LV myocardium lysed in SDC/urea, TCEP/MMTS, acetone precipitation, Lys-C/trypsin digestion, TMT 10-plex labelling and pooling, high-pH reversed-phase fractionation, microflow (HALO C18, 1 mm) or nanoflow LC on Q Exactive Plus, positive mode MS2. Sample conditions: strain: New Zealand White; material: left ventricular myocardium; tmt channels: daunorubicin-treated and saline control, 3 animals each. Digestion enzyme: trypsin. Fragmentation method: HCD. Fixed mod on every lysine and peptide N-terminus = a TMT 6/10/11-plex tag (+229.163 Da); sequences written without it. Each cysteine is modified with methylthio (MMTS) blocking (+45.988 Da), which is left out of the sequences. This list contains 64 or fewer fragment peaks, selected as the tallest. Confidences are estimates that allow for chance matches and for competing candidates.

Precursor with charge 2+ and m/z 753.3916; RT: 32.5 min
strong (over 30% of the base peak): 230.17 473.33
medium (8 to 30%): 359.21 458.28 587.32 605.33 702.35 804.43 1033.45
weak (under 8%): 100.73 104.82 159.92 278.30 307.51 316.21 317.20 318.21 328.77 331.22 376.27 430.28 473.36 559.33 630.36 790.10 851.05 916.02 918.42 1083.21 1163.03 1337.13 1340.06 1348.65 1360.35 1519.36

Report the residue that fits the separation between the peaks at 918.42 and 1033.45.
Taking the difference yields 115.03, in agreement with aspartate (D), residue mass 115.03.

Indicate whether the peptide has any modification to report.
Reportable modification: yes; deamidation on N4.

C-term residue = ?
Residue: lysine (K).

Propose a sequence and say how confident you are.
{"EVEN(deam)SEDPK": "99%"}

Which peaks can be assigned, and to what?
mz,ion
376.27,y1
473.33,y2
804.43,y5
359.21,b1
458.28,b2
587.32,b3
702.35,b4
918.42,b6
1033.45,b7
331.22,a1
430.28,a2
559.33,a3
230.17,intact tag